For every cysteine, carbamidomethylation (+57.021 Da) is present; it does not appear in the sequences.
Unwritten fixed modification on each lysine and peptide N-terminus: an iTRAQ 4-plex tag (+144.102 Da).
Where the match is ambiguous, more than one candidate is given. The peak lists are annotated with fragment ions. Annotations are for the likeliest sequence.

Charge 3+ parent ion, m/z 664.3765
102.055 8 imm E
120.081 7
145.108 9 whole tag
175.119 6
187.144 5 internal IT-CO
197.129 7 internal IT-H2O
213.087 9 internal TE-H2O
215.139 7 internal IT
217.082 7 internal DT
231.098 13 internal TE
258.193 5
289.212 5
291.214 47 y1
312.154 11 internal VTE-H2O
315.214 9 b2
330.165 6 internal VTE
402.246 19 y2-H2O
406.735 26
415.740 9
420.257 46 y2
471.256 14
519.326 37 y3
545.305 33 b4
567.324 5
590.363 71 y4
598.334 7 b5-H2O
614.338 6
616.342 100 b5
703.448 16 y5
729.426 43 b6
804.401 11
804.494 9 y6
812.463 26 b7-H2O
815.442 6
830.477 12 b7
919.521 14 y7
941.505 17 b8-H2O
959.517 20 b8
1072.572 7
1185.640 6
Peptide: AVTEAITEIDTIAVEK
Certainty: 99%
Chemical formula: C82[13C]6H151N19[15N]2O30 | Calculated monoisotopic mass: 1990.1078 Da | Precursor mass error: -0.1 ppm | Share of listed intensity explained: 84% | Backbone bonds with an ion: 13 of 15 | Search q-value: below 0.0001 | Species: Mus musculus | Neutral mass: 1990.108 Da | Order taken from the database: A1-V2, T3-E4

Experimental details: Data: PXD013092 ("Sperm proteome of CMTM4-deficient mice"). Organism of origin: Mus musculus. Conditions of this sample: material: sperm; itraq mix: Cmtm4 knockout and wild type. Digestion of the proteins employed trypsin. MS instrument: Q Exactive.